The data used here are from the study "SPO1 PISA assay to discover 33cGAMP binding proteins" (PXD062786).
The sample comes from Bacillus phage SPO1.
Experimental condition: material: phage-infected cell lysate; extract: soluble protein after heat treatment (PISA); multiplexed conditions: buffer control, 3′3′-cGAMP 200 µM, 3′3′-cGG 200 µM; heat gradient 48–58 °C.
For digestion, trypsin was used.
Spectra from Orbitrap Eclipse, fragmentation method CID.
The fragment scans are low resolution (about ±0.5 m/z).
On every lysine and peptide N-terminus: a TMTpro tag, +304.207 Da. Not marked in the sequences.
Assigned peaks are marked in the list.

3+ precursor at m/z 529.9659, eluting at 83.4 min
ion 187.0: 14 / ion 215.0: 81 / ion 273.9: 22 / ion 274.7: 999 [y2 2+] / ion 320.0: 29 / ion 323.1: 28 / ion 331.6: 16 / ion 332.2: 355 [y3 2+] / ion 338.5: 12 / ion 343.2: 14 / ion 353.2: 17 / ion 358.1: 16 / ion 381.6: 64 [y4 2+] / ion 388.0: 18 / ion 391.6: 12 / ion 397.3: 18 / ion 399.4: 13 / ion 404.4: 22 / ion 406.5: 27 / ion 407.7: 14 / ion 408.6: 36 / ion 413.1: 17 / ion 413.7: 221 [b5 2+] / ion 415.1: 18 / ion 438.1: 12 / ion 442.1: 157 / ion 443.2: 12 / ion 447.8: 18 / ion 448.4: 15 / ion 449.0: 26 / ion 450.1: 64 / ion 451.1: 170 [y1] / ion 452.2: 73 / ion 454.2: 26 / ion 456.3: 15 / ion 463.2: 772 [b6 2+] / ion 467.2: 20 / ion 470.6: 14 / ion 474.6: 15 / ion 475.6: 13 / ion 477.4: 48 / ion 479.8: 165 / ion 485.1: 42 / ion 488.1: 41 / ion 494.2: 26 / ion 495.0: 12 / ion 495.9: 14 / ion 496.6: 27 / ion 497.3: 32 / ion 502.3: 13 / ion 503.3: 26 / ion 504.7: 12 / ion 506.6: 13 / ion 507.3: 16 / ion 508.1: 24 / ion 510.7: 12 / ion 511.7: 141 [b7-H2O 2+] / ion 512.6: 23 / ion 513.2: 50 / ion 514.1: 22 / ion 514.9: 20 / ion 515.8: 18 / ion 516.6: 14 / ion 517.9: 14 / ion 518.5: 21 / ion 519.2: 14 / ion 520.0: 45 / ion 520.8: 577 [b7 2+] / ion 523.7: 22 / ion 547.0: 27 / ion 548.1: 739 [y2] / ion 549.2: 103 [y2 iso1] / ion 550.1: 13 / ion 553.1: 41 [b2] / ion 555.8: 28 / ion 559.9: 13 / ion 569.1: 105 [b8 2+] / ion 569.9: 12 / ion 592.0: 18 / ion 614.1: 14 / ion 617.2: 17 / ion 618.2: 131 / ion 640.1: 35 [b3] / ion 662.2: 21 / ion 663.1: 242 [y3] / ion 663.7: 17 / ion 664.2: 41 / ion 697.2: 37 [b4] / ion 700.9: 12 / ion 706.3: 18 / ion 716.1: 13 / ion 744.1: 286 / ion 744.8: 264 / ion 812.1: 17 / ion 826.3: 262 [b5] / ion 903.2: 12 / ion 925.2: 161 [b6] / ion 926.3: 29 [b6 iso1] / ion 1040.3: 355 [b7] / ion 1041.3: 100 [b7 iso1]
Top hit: TFSGEVDPK
Confidence: 99%
Formula: C59[13C]14H116N12[15N]4O22
Calculated mass: 1586.8801 Da
Error: -2.7 ppm
Bonds covered: 7 of 8
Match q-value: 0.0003